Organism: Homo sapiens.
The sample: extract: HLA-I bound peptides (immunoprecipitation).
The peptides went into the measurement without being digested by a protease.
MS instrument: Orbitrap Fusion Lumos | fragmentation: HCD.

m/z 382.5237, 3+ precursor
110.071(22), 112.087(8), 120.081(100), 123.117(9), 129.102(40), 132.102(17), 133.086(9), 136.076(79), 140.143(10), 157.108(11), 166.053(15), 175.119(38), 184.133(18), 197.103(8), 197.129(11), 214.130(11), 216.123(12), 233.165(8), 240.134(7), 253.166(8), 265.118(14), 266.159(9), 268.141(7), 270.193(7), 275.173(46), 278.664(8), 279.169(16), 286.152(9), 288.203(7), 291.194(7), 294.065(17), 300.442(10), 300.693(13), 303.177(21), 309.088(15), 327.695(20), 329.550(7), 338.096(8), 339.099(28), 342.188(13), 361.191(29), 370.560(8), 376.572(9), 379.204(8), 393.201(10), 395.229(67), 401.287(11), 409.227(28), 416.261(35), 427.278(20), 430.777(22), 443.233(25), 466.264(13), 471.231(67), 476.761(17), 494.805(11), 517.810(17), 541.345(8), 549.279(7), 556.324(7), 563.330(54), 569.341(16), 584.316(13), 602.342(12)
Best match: RRFPPYYM(ox)
Probability: 0.99
Chemical formula: C54H76N14O12S | Mass error: +0.4 ppm | Matched intensity: 26% | Bond coverage: 5 of 7 | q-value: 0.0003 | Taxon: Homo sapiens
Identified fragments: y1+ = 166.053, b2++ = 157.108, b4++ = 279.169, b5++ = 327.695, b6++ = 409.227, y2-CH4SO+ = 265.118, precursor-CH4SO+++ = 361.191, imm R-NH3 = 112.087, imm F = 120.081, imm Y = 136.076
Looks chimeric with: GRQEIFLQR (3+, m/z 382.88): y1+ = 175.119, b2+ = 214.130, y2+ = 303.177, b3+ = 342.188, y3+ = 416.261, b4+ = 471.231, y4+ = 563.330, b5+ = 584.316